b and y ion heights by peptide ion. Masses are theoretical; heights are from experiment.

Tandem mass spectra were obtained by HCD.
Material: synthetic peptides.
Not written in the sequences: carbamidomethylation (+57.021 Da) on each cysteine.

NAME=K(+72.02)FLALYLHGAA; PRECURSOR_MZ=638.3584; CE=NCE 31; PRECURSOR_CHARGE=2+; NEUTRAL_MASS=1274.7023
moz:348.192, RelativeIntensity:548, annotation:b2;
moz:355.172, RelativeIntensity:552, annotation:y4;
moz:408.224, RelativeIntensity:14, annotation:y8²⁺;
moz:461.276, RelativeIntensity:577, annotation:b3;
moz:468.257, RelativeIntensity:100, annotation:y5;
moz:529.805, RelativeIntensity:67, annotation:b8²⁺;
moz:532.313, RelativeIntensity:159, annotation:b4;
moz:558.316, RelativeIntensity:168, annotation:b9²⁺;
moz:593.835, RelativeIntensity:999, annotation:b10²⁺;
moz:631.320, RelativeIntensity:231, annotation:y6;
moz:645.397, RelativeIntensity:52, annotation:b5;
moz:744.404, RelativeIntensity:196, annotation:y7;
moz:815.441, RelativeIntensity:276, annotation:y8;
moz:928.525, RelativeIntensity:288, annotation:y9;
moz:1075.594, RelativeIntensity:11, annotation:y10;
moz:1186.662, RelativeIntensity:231, annotation:b10

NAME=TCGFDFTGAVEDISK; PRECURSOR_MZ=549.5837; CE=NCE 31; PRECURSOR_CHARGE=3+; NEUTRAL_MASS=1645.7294
moz:147.113, RelativeIntensity:418, annotation:y1;
moz:234.145, RelativeIntensity:553, annotation:y2;
moz:262.086, RelativeIntensity:487, annotation:b2;
moz:319.107, RelativeIntensity:175, annotation:b3;
moz:345.687, RelativeIntensity:134, annotation:y6²⁺;
moz:347.229, RelativeIntensity:292, annotation:y3;
moz:460.240, RelativeIntensity:49, annotation:y9²⁺;
moz:462.256, RelativeIntensity:446, annotation:y4;
moz:466.175, RelativeIntensity:202, annotation:b4;
moz:533.774, RelativeIntensity:4, annotation:y10²⁺;
moz:581.202, RelativeIntensity:636, annotation:b5;
moz:591.288, RelativeIntensity:999, annotation:y11²⁺;
moz:591.298, RelativeIntensity:999, annotation:y5;
moz:690.367, RelativeIntensity:790, annotation:y6;
moz:728.271, RelativeIntensity:143, annotation:b6;
moz:761.404, RelativeIntensity:396, annotation:y7;
moz:818.425, RelativeIntensity:905, annotation:y8;
moz:829.319, RelativeIntensity:18, annotation:b7;
moz:886.340, RelativeIntensity:28, annotation:b8;
moz:919.473, RelativeIntensity:146, annotation:y9;
moz:957.377, RelativeIntensity:85, annotation:b9;
moz:1066.542, RelativeIntensity:2, annotation:y10;
moz:1181.568, RelativeIntensity:18, annotation:y11;
moz:1300.515, RelativeIntensity:5, annotation:b12

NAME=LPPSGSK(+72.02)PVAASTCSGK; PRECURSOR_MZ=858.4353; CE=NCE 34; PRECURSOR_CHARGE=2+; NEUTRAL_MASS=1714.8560
moz:147.113, RelativeIntensity:470, annotation:y1;
moz:204.134, RelativeIntensity:763, annotation:y2;
moz:211.144, RelativeIntensity:999, annotation:b2;
moz:291.166, RelativeIntensity:737, annotation:y3;
moz:1512.736, RelativeIntensity:396, annotation:b15

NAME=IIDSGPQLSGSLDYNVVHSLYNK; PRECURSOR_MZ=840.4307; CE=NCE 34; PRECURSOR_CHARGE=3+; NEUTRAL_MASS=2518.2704
moz:147.113, RelativeIntensity:286, annotation:y1;
moz:227.175, RelativeIntensity:718, annotation:b2;
moz:261.156, RelativeIntensity:406, annotation:y2;
moz:342.202, RelativeIntensity:338, annotation:b3;
moz:424.219, RelativeIntensity:422, annotation:y3;
moz:429.234, RelativeIntensity:110, annotation:b4;
moz:537.303, RelativeIntensity:153, annotation:y4;
moz:624.335, RelativeIntensity:625, annotation:y5;
moz:676.336, RelativeIntensity:92, annotation:y11²⁺;
moz:711.367, RelativeIntensity:111, annotation:b7;
moz:732.878, RelativeIntensity:65, annotation:y12²⁺;
moz:761.394, RelativeIntensity:999, annotation:y6;
moz:776.394, RelativeIntensity:94, annotation:y13²⁺;
moz:804.904, RelativeIntensity:141, annotation:y14²⁺;
moz:848.420, RelativeIntensity:347, annotation:y15²⁺;
moz:860.462, RelativeIntensity:626, annotation:y7;
moz:904.963, RelativeIntensity:260, annotation:y16²⁺;
moz:959.531, RelativeIntensity:188, annotation:y8;
moz:1017.518, RelativeIntensity:216, annotation:y18²⁺;
moz:1073.574, RelativeIntensity:294, annotation:y9;
moz:1089.545, RelativeIntensity:125, annotation:y20²⁺;
moz:1236.637, RelativeIntensity:435, annotation:y10;
moz:1351.664, RelativeIntensity:406, annotation:y11;
moz:1464.748, RelativeIntensity:200, annotation:y12;
moz:1551.780, RelativeIntensity:165, annotation:y13;
moz:1608.802, RelativeIntensity:267, annotation:y14;
moz:1695.834, RelativeIntensity:483, annotation:y15;
moz:1808.918, RelativeIntensity:186, annotation:y16

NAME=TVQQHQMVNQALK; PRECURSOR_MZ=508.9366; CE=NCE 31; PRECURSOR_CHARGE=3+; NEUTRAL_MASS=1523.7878
moz:147.113, RelativeIntensity:659, annotation:y1;
moz:166.121, RelativeIntensity:2, annotation:y3²⁺;
moz:201.123, RelativeIntensity:999, annotation:b2;
moz:260.197, RelativeIntensity:466, annotation:y2;
moz:287.171, RelativeIntensity:15, annotation:y5²⁺;
moz:297.653, RelativeIntensity:15, annotation:b5²⁺;
moz:329.182, RelativeIntensity:60, annotation:b3;
moz:331.234, RelativeIntensity:257, annotation:y3;
moz:336.706, RelativeIntensity:15, annotation:y6²⁺;
moz:361.683, RelativeIntensity:58, annotation:b6²⁺;
moz:427.203, RelativeIntensity:26, annotation:b7²⁺;
moz:457.241, RelativeIntensity:60, annotation:b4;
moz:459.293, RelativeIntensity:103, annotation:y4;
moz:466.255, RelativeIntensity:47, annotation:y8²⁺;
moz:476.737, RelativeIntensity:3, annotation:b8²⁺;
moz:533.759, RelativeIntensity:34, annotation:b9²⁺;
moz:534.785, RelativeIntensity:660, annotation:y9²⁺;
moz:573.336, RelativeIntensity:543, annotation:y5;
moz:594.299, RelativeIntensity:51, annotation:b5;
moz:597.788, RelativeIntensity:19, annotation:b10²⁺;
moz:598.814, RelativeIntensity:63, annotation:y10²⁺;
moz:633.306, RelativeIntensity:24, annotation:b11²⁺;
moz:662.843, RelativeIntensity:375, annotation:y11²⁺;
moz:672.404, RelativeIntensity:406, annotation:y6;
moz:712.377, RelativeIntensity:256, annotation:y12²⁺;
moz:722.358, RelativeIntensity:69, annotation:b6;
moz:803.444, RelativeIntensity:483, annotation:y7;
moz:853.398, RelativeIntensity:34, annotation:b7;
moz:931.503, RelativeIntensity:328, annotation:y8;
moz:952.467, RelativeIntensity:24, annotation:b8;
moz:1066.510, RelativeIntensity:36, annotation:b9;
moz:1068.562, RelativeIntensity:325, annotation:y9;
moz:1196.620, RelativeIntensity:24, annotation:y10

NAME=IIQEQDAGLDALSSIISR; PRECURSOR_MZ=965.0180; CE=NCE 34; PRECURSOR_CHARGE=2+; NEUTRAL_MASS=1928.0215
moz:175.119, RelativeIntensity:360, annotation:y1;
moz:227.175, RelativeIntensity:231, annotation:b2;
moz:262.151, RelativeIntensity:284, annotation:y2;
moz:355.234, RelativeIntensity:325, annotation:b3;
moz:375.235, RelativeIntensity:226, annotation:y3;
moz:484.277, RelativeIntensity:98, annotation:b4;
moz:488.319, RelativeIntensity:117, annotation:y4;
moz:575.351, RelativeIntensity:187, annotation:y5;
moz:662.383, RelativeIntensity:499, annotation:y6;
moz:723.383, RelativeIntensity:26, annotation:y14²⁺;
moz:727.362, RelativeIntensity:57, annotation:b6;
moz:775.467, RelativeIntensity:251, annotation:y7;
moz:846.504, RelativeIntensity:706, annotation:y8;
moz:855.421, RelativeIntensity:37, annotation:b8;
moz:961.531, RelativeIntensity:666, annotation:y9;
moz:1074.615, RelativeIntensity:249, annotation:y10;
moz:1131.637, RelativeIntensity:999, annotation:y11;
moz:1154.569, RelativeIntensity:24, annotation:b11;
moz:1202.674, RelativeIntensity:702, annotation:y12;
moz:1317.701, RelativeIntensity:688, annotation:y13;
moz:1445.759, RelativeIntensity:314, annotation:y14;
moz:1574.802, RelativeIntensity:374, annotation:y15;
moz:1702.861, RelativeIntensity:74, annotation:y16

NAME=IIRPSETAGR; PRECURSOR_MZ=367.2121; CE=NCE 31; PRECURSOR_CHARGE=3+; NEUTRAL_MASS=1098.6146
moz:152.092, RelativeIntensity:19, annotation:y3²⁺;
moz:175.119, RelativeIntensity:561, annotation:y1;
moz:192.142, RelativeIntensity:1, annotation:b3²⁺;
moz:202.616, RelativeIntensity:22, annotation:y4²⁺;
moz:227.175, RelativeIntensity:36, annotation:b2;
moz:232.140, RelativeIntensity:116, annotation:y2;
moz:240.668, RelativeIntensity:4, annotation:b4²⁺;
moz:284.184, RelativeIntensity:27, annotation:b5²⁺;
moz:303.178, RelativeIntensity:160, annotation:y3;
moz:348.706, RelativeIntensity:16, annotation:b6²⁺;
moz:359.180, RelativeIntensity:82, annotation:y7²⁺;
moz:383.277, RelativeIntensity:34, annotation:b3;
moz:399.229, RelativeIntensity:14, annotation:b7²⁺;
moz:404.225, RelativeIntensity:200, annotation:y4;
moz:437.230, RelativeIntensity:538, annotation:y8²⁺;
moz:463.259, RelativeIntensity:15, annotation:b9²⁺;
moz:480.329, RelativeIntensity:1, annotation:b4;
moz:493.773, RelativeIntensity:999, annotation:y9²⁺;
moz:533.268, RelativeIntensity:27, annotation:y5;
moz:567.361, RelativeIntensity:38, annotation:b5;
moz:696.404, RelativeIntensity:68, annotation:b6;
moz:717.353, RelativeIntensity:129, annotation:y7

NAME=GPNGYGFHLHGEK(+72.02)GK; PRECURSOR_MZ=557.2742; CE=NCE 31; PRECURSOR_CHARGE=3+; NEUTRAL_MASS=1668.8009
moz:147.113, RelativeIntensity:726, annotation:y1;
moz:155.081, RelativeIntensity:999, annotation:b2;
moz:204.134, RelativeIntensity:443, annotation:y2;
moz:267.150, RelativeIntensity:36, annotation:y4²⁺;
moz:269.124, RelativeIntensity:112, annotation:b3;
moz:326.146, RelativeIntensity:277, annotation:b4;
moz:364.190, RelativeIntensity:330, annotation:y6²⁺;
moz:404.250, RelativeIntensity:120, annotation:y3;
moz:420.732, RelativeIntensity:125, annotation:y7²⁺;
moz:489.262, RelativeIntensity:108, annotation:y8²⁺;
moz:533.293, RelativeIntensity:201, annotation:y4;
moz:540.754, RelativeIntensity:41, annotation:b10²⁺;
moz:562.796, RelativeIntensity:262, annotation:y9²⁺;
moz:590.314, RelativeIntensity:482, annotation:y5;
moz:591.307, RelativeIntensity:666, annotation:y10²⁺;
moz:672.838, RelativeIntensity:248, annotation:y11²⁺;
moz:701.349, RelativeIntensity:355, annotation:y12²⁺;
moz:727.373, RelativeIntensity:773, annotation:y6;
moz:758.371, RelativeIntensity:661, annotation:y13²⁺;
moz:840.457, RelativeIntensity:424, annotation:y7;
moz:943.442, RelativeIntensity:22, annotation:b9;
moz:977.516, RelativeIntensity:222, annotation:y8;
moz:1344.670, RelativeIntensity:13, annotation:y11

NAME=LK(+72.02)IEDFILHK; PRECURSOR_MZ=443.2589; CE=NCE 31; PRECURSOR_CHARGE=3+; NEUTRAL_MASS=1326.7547
moz:147.113, RelativeIntensity:295, annotation:y1;
moz:199.132, RelativeIntensity:90, annotation:y3²⁺;
moz:255.674, RelativeIntensity:110, annotation:y4²⁺;
moz:278.671, RelativeIntensity:35, annotation:b4²⁺;
moz:284.172, RelativeIntensity:526, annotation:y2;
moz:314.207, RelativeIntensity:999, annotation:b2;
moz:329.208, RelativeIntensity:259, annotation:y5²⁺;
moz:386.721, RelativeIntensity:22, annotation:y6²⁺;
moz:397.256, RelativeIntensity:819, annotation:y3;
moz:427.292, RelativeIntensity:278, annotation:b3;
moz:451.243, RelativeIntensity:29, annotation:y7²⁺;
moz:507.785, RelativeIntensity:124, annotation:y8²⁺;
moz:510.340, RelativeIntensity:498, annotation:y4;
moz:556.334, RelativeIntensity:124, annotation:b4;
moz:591.332, RelativeIntensity:46, annotation:b9²⁺;
moz:607.843, RelativeIntensity:141, annotation:y9²⁺;
moz:657.408, RelativeIntensity:158, annotation:y5;
moz:671.361, RelativeIntensity:320, annotation:b5;
moz:772.435, RelativeIntensity:237, annotation:y6;
moz:818.429, RelativeIntensity:71, annotation:b6;
moz:901.478, RelativeIntensity:254, annotation:y7;
moz:931.513, RelativeIntensity:12, annotation:b7;
moz:1014.562, RelativeIntensity:26, annotation:y8;
moz:1044.598, RelativeIntensity:9, annotation:b8

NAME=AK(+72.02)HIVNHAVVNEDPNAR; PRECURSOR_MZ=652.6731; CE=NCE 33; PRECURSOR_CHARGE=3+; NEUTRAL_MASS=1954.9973
moz:175.119, RelativeIntensity:76, annotation:y1;
moz:229.130, RelativeIntensity:17, annotation:y4²⁺;
moz:246.156, RelativeIntensity:20, annotation:y2;
moz:272.160, RelativeIntensity:102, annotation:b2;
moz:409.219, RelativeIntensity:172, annotation:b3;
moz:436.741, RelativeIntensity:513, annotation:b7²⁺;
moz:457.252, RelativeIntensity:999, annotation:y4;
moz:472.259, RelativeIntensity:540, annotation:b8²⁺;
moz:521.793, RelativeIntensity:123, annotation:b9²⁺;
moz:522.303, RelativeIntensity:109, annotation:b4;
moz:571.327, RelativeIntensity:23, annotation:b10²⁺;
moz:572.279, RelativeIntensity:96, annotation:y5;
moz:611.302, RelativeIntensity:29, annotation:y11²⁺;
moz:621.372, RelativeIntensity:48, annotation:b5;
moz:628.349, RelativeIntensity:14, annotation:b11²⁺;
moz:668.324, RelativeIntensity:18, annotation:y12²⁺;
moz:701.321, RelativeIntensity:56, annotation:y6;
moz:717.858, RelativeIntensity:32, annotation:y13²⁺;
moz:735.415, RelativeIntensity:143, annotation:b6;
moz:750.384, RelativeIntensity:17, annotation:b13²⁺;
moz:774.400, RelativeIntensity:33, annotation:y14²⁺;
moz:815.364, RelativeIntensity:339, annotation:y7;
moz:842.929, RelativeIntensity:95, annotation:y15²⁺;
moz:872.474, RelativeIntensity:42, annotation:b7;
moz:914.433, RelativeIntensity:388, annotation:y8;
moz:943.511, RelativeIntensity:38, annotation:b8;
moz:1013.501, RelativeIntensity:307, annotation:y9;
moz:1042.579, RelativeIntensity:25, annotation:b9;
moz:1084.538, RelativeIntensity:113, annotation:y10;
moz:1221.597, RelativeIntensity:18, annotation:y11;
moz:1335.640, RelativeIntensity:20, annotation:y12;
moz:1434.708, RelativeIntensity:36, annotation:y13

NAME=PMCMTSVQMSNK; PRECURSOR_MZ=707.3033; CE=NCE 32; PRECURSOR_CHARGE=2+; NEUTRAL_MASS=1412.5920
moz:147.113, RelativeIntensity:615, annotation:y1;
moz:229.101, RelativeIntensity:973, annotation:b2;
moz:261.156, RelativeIntensity:324, annotation:y2;
moz:348.188, RelativeIntensity:258, annotation:y3;
moz:389.131, RelativeIntensity:615, annotation:b3;
moz:479.228, RelativeIntensity:479, annotation:y4;
moz:520.172, RelativeIntensity:227, annotation:b4;
moz:593.257, RelativeIntensity:23, annotation:y10²⁺;
moz:607.287, RelativeIntensity:310, annotation:y5;
moz:621.219, RelativeIntensity:53, annotation:b5;
moz:706.355, RelativeIntensity:999, annotation:y6;
moz:708.251, RelativeIntensity:177, annotation:b6;
moz:793.387, RelativeIntensity:304, annotation:y7;
moz:807.320, RelativeIntensity:25, annotation:b7;
moz:894.435, RelativeIntensity:622, annotation:y8;
moz:1025.475, RelativeIntensity:301, annotation:y9;
moz:1153.451, RelativeIntensity:31, annotation:b10;
moz:1185.506, RelativeIntensity:859, annotation:y10

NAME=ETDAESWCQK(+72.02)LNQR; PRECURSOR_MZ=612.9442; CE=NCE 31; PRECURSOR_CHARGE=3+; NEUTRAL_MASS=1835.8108
moz:175.119, RelativeIntensity:943, annotation:y1;
moz:209.114, RelativeIntensity:271, annotation:y3²⁺;
moz:231.098, RelativeIntensity:326, annotation:b2;
moz:303.178, RelativeIntensity:254, annotation:y2;
moz:346.124, RelativeIntensity:104, annotation:b3;
moz:365.714, RelativeIntensity:41, annotation:y5²⁺;
moz:417.162, RelativeIntensity:160, annotation:b4;
moz:417.220, RelativeIntensity:999, annotation:y3;
moz:509.759, RelativeIntensity:82, annotation:y7²⁺;
moz:530.305, RelativeIntensity:785, annotation:y4;
moz:546.204, RelativeIntensity:115, annotation:b5;
moz:602.798, RelativeIntensity:60, annotation:y8²⁺;
moz:633.236, RelativeIntensity:117, annotation:b6;
moz:646.314, RelativeIntensity:104, annotation:y9²⁺;
moz:710.836, RelativeIntensity:83, annotation:y10²⁺;
moz:730.421, RelativeIntensity:596, annotation:y5;
moz:858.479, RelativeIntensity:686, annotation:y6;
moz:1291.621, RelativeIntensity:12, annotation:y9

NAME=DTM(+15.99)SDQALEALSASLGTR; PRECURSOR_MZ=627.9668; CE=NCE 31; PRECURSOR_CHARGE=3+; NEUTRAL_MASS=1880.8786
moz:175.119, RelativeIntensity:999, annotation:y1;
moz:217.082, RelativeIntensity:51, annotation:b2;
moz:333.188, RelativeIntensity:91, annotation:y3;
moz:364.117, RelativeIntensity:25, annotation:b3;
moz:438.251, RelativeIntensity:11, annotation:y9²⁺;
moz:446.272, RelativeIntensity:81, annotation:y4;
moz:451.149, RelativeIntensity:26, annotation:b4;
moz:502.772, RelativeIntensity:17, annotation:y10²⁺;
moz:533.304, RelativeIntensity:186, annotation:y5;
moz:559.314, RelativeIntensity:4, annotation:y11²⁺;
moz:566.176, RelativeIntensity:5, annotation:b5;
moz:604.341, RelativeIntensity:183, annotation:y6;
moz:691.373, RelativeIntensity:345, annotation:y7;
moz:694.235, RelativeIntensity:59, annotation:b6;
moz:765.272, RelativeIntensity:116, annotation:b7;
moz:804.457, RelativeIntensity:141, annotation:y8;
moz:833.409, RelativeIntensity:12, annotation:y16²⁺;
moz:875.495, RelativeIntensity:71, annotation:y9;
moz:878.356, RelativeIntensity:42, annotation:b8;
moz:1004.537, RelativeIntensity:44, annotation:y10;
moz:1007.399, RelativeIntensity:30, annotation:b9;
moz:1078.436, RelativeIntensity:43, annotation:b10;
moz:1117.621, RelativeIntensity:3, annotation:y11

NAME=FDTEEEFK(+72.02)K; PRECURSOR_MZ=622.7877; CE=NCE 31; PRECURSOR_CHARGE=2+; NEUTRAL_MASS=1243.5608
moz:147.113, RelativeIntensity:97, annotation:y1;
moz:263.103, RelativeIntensity:165, annotation:b2;
moz:347.229, RelativeIntensity:409, annotation:y2;
moz:364.150, RelativeIntensity:36, annotation:b3;
moz:441.216, RelativeIntensity:5, annotation:y6²⁺;
moz:491.740, RelativeIntensity:6, annotation:y7²⁺;
moz:493.193, RelativeIntensity:26, annotation:b4;
moz:494.297, RelativeIntensity:66, annotation:y3;
moz:623.340, RelativeIntensity:999, annotation:y4;
moz:751.278, RelativeIntensity:5, annotation:b6;
moz:752.383, RelativeIntensity:130, annotation:y5;
moz:881.425, RelativeIntensity:85, annotation:y6;
moz:898.346, RelativeIntensity:2, annotation:b7;
moz:982.473, RelativeIntensity:148, annotation:y7;
moz:1097.500, RelativeIntensity:78, annotation:y8